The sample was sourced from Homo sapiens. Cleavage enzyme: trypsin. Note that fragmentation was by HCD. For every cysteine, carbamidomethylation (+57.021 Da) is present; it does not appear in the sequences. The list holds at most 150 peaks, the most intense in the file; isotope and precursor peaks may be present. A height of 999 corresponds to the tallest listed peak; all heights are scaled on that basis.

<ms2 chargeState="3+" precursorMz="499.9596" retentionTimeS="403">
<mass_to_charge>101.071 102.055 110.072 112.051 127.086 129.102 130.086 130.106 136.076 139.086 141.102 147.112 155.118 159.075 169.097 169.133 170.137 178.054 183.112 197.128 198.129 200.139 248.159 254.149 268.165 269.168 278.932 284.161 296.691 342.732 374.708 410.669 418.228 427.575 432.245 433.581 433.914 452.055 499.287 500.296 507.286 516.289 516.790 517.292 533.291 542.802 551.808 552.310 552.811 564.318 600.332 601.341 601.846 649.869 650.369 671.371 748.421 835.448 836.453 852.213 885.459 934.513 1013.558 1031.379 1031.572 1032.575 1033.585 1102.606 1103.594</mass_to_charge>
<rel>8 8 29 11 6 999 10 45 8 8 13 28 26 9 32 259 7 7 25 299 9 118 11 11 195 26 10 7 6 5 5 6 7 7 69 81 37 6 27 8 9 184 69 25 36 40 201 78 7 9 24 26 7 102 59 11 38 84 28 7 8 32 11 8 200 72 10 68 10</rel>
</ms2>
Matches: {"AKPVAPVSSKTPSTK": "confident"}
Modifications: none | Elemental formula: C66H116N18O21 | Monoisotopic mass: 1496.8562 Da | Precursor error: +0.5 ppm | Explained intensity: 78% | Protein match: Fibrous sheath-interacting protein 2 (FSIP2, Q5CZC0) | Species: Homo sapiens | Measured neutral mass: 1496.857 Da | Order not shown by the fragments: A1-K2, S9-K10, P12-S13
Ion assignments:
ion	m/z
y1-H2O	129.102
y1-NH3	130.086
y1-H2O 13C	130.106
y1	147.112
b2-NH3	183.112
b2	200.139
y2	248.159
internal PVA	268.165
internal PVA 13C	269.168
internal PVS	284.161
y7++	374.708
y8++	418.228
y4	432.245
y13+++	433.581
y13+++ 13C	433.914
internal PVSSK	499.287
y10-H2O++	507.286
y10++	516.289
y10++ 13C	516.790
y10++ 13C2	517.292
y5	533.291
y11-H2O++	542.802
y11++	551.808
y11++ 13C	552.310
y11++ 13C2	552.811
internal PVSSKT	600.332
y12++	601.341
y12++ 13C	601.846
y13++	649.869
y13++ 13C	650.369
y7	748.421
y8	835.448
y8 13C	836.453
y9	934.513
y10-H2O	1013.558
y10	1031.572
y10 13C	1032.575
y10 13C2	1033.585
y11	1102.606